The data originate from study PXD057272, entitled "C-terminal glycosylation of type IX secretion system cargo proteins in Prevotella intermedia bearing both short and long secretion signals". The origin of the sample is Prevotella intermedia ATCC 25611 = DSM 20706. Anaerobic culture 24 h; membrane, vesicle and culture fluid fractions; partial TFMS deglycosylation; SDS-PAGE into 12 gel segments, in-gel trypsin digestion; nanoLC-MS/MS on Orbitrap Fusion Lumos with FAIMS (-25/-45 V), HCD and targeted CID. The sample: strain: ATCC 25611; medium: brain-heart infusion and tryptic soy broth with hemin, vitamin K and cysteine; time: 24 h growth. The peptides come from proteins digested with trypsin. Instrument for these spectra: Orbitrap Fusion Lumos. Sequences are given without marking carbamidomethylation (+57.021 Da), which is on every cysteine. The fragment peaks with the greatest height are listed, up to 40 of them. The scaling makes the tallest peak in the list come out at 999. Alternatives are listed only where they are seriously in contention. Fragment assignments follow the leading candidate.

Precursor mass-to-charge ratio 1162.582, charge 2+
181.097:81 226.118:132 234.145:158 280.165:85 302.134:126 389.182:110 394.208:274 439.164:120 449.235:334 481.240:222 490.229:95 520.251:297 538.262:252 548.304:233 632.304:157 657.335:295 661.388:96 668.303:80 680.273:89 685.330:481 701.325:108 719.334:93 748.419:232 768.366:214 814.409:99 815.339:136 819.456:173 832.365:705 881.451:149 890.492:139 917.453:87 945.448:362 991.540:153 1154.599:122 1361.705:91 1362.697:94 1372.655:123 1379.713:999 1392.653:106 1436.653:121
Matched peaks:
m/z 1392.653: y12
Rank 1: YVLNLIDTPGHVDFSYEVSR
How sure: 60%